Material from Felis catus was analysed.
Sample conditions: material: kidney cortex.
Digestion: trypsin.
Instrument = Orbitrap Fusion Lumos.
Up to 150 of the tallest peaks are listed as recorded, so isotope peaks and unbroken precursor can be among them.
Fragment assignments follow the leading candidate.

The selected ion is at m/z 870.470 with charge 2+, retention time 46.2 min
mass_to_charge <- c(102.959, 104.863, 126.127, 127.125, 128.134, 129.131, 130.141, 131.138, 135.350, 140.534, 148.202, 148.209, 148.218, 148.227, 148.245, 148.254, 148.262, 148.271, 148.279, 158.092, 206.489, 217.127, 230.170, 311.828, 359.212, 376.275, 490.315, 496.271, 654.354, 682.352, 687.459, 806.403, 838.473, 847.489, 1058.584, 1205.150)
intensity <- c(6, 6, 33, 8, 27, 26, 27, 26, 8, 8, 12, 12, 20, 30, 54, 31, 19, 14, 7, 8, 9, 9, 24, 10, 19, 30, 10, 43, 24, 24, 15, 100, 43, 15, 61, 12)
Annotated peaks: 376.275 y1 | 687.459 y4 | 847.489 y5 | 1058.584 y7 | 359.212 b1 | 496.271 b2 | 682.352 b3 | 654.354 a3 | 230.170 cleaved tag | 126.127 reporter | 127.125 reporter | 128.134 reporter | 129.131 reporter | 130.141 reporter | 131.138 reporter
Possible identities:
#1 [TMT6plex]-EHWPNC[Carbamidomethyl]PTIK[TMT6plex], 99%
Formula: C73[13C]8H124N18[15N]2O20S | Calculated monoisotopic mass: 1738.9231 Da | Explained intensity: 49% | Source protein: Cathepsin B (CTSB, A0ABI7WT34) | Order taken from the database: P4-N5, P7-I9